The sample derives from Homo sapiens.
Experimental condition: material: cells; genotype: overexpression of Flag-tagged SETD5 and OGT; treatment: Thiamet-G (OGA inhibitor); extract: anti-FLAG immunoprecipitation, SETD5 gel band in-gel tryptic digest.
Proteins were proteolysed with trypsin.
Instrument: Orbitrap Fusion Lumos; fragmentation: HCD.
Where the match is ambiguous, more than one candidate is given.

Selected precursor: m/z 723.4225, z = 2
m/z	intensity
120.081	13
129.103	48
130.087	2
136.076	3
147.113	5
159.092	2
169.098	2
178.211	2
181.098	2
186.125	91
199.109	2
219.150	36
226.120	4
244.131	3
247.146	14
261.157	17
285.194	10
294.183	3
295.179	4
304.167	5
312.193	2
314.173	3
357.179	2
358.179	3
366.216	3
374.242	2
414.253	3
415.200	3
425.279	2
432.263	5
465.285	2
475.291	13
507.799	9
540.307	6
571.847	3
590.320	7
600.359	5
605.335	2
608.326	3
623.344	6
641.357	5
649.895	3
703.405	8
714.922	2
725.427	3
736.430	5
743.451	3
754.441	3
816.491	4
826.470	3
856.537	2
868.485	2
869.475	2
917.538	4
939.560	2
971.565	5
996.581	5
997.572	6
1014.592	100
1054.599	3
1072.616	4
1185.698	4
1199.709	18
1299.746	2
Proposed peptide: FVGKPTILDTINK (prob. 0.99)
Calculated mass: 1444.8290 Da | Precursor mass error: +1.0 ppm | Intensity explained: 88% | Bonds covered: 12 of 12 | Precursor neutral mass: 1444.830 Da | Stretches of unproven order: none
Labelled peaks:
m/z 147.113: y1
m/z 261.157: y2
m/z 374.242: y3
m/z 475.291: y4
m/z 590.320: y5
m/z 703.405: y6
m/z 816.491: y7
m/z 917.538: y8
m/z 1014.592: y9
m/z 507.799: y9 2+
m/z 571.847: y10 2+
m/z 1199.709: y11
m/z 600.359: y11 2+
m/z 649.895: y12 2+
m/z 247.146: b2
m/z 304.167: b3
m/z 432.263: b4
m/z 743.451: b7
m/z 856.537: b8
m/z 971.565: b9
m/z 1072.616: b10
m/z 1185.698: b11
m/z 1299.746: b12
m/z 129.103: y1-H2O
m/z 130.087: y1-NH3
m/z 244.131: y2-NH3
m/z 996.581: y9-H2O
m/z 997.572: y9-NH3
m/z 414.253: b4-H2O
m/z 1054.599: b10-H2O
m/z 219.150: a2
m/z 714.922: prec-NH3 2+
m/z 181.098: internal-PT-H2O
m/z 186.125: internal-GK
m/z 199.109: internal-PT
m/z 285.194: internal-VGK
m/z 294.183: internal-PTI-H2O
m/z 312.193: internal-PTI
m/z 425.279: internal-PTIL
m/z 540.307: internal-PTILD
m/z 641.357: internal-PTILDT
m/z 120.081: Imm-F